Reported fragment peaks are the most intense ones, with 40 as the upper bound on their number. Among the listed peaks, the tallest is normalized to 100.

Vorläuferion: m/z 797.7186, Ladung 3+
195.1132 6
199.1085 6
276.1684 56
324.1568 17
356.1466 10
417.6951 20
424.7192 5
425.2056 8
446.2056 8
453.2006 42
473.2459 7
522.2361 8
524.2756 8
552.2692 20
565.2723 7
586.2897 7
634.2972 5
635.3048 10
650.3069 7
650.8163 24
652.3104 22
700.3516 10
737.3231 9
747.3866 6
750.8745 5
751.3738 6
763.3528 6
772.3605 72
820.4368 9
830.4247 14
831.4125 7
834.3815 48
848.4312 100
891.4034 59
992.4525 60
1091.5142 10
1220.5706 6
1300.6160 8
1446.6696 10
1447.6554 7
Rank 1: TPTQHSPVPPEEVTGPSQMDTR
Confidence: confident
Modifications: none | Elemental formula: C100H159N29O37S | Intensity explained: 93% | Cleavages seen: 13 of 21 | Protein: Transcription factor ETV7 (ETV7, Q9Y603) | Neutral mass: 2390.134 Da | Stretches of unproven order: T1-P2, T3-H5, P7-V8, P10-E11, S17-Q18, M19-D20, T21-R22
Annotated peaks:
ion	m/z
internal PP	195.1132
b2	199.1085
y2	276.1684
internal PPE	324.1568
internal PEE	356.1466
y7++	417.6951
b8++	424.7192
y8++	446.2056
internal PPEE	453.2006
b9++	473.2459
y4	522.2361
internal PPEEV	552.2692
b5	565.2723
b11++	586.2897
b6-H2O	634.2972
b12++	650.8163
b6	652.3104
b13++	700.3516
y6	737.3231
b14++	750.8745
b14++ 13C	751.3738
y14-H2O++	763.3528
y14++	772.3605
a8	820.4368
b8-H2O	830.4247
y7	834.3815
b8	848.4312
y8	891.4034
y9	992.4525
y10	1091.5142
y11	1220.5706
b12	1300.6160
y13	1446.6696

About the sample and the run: The biological source of the sample is Homo sapiens. Digestion protease: trypsin. Note that fragmentation was by HCD.